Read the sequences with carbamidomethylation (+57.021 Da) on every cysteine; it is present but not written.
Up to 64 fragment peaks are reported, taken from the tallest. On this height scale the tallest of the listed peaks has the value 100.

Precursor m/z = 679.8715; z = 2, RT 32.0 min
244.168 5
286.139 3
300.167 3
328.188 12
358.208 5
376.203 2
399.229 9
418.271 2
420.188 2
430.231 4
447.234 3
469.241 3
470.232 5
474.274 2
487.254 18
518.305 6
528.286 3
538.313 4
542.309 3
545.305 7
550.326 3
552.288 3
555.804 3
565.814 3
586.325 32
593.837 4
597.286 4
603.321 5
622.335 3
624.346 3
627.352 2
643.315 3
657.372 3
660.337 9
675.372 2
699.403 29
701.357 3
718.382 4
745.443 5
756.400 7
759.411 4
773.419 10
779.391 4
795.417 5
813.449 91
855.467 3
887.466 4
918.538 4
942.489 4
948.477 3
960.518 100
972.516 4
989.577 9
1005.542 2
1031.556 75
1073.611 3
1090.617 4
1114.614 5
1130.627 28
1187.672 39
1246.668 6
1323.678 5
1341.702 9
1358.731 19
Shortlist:
1. LDVAFNLVENPK: 99%
Molecular formula: C62H99N15O19
Calculated monoisotopic mass: 1357.7242 Da
Mass error: +3.1 ppm
Backbone bonds with an ion: 9 of 11
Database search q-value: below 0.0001
Order not shown by the fragments: L1-D2, P11-K12
Ions assigned:
244.168 5 y2
286.139 3 int. DVA
300.167 3 unknown
328.188 12 b3
358.208 5 y3
376.203 2 unknown
399.229 9 b4
418.271 2 unknown
420.188 2 unknown
430.231 4 unknown
447.234 3 unknown
469.241 3 y4-H2O
470.232 5 y4-NH3
474.274 2 int. FNLV
487.254 18 y4
518.305 6 unknown
528.286 3 b5-H2O
538.313 4 unknown
542.309 3 unknown
545.305 7 unknown
550.326 3 unknown
552.288 3 unknown
555.804 3 unknown
565.814 3 y10++
586.325 32 y5
593.837 4 unknown
597.286 4 unknown
603.321 5 unknown
622.335 3 unknown
624.346 3 unknown
627.352 2 unknown
643.315 3 b6-NH3
657.372 3 unknown
660.337 9 b6
675.372 2 unknown
699.403 29 y6
701.357 3 unknown
718.382 4 unknown
745.443 5 unknown
756.400 7 b7-NH3
759.411 4 unknown
773.419 10 b7
779.391 4 unknown
795.417 5 unknown
813.449 91 y7
855.467 3 b8-NH3
887.466 4 unknown
918.538 4 unknown
942.489 4 unknown
948.477 3 unknown
960.518 100 y8
972.516 4 unknown
989.577 9 unknown
1005.542 2 unknown
1031.556 75 y9
1073.611 3 unknown
1090.617 4 unknown
1114.614 5 unknown
1130.627 28 y10
1187.672 39 unknown
1246.668 6 unknown
1323.678 5 unknown
1341.702 9 unknown
1358.731 19 precursor

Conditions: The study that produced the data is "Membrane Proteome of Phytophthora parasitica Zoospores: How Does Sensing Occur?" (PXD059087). The sample was obtained from Phytophthora nicotianae. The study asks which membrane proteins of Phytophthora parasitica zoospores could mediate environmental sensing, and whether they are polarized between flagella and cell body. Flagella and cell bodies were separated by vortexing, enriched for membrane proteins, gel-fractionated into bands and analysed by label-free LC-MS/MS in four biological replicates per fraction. Sample details: material: zoospore flagella membrane fraction; time: zoospore stage; medium: V8 liquid medium, then 2% water agar for 7 days, zoospores released in water; extract: membrane-enriched (Mem-PER), SDS-PAGE gel band in-gel tryptic digest. Cleavage enzyme: trypsin. Instrument used: timsTOF Pro.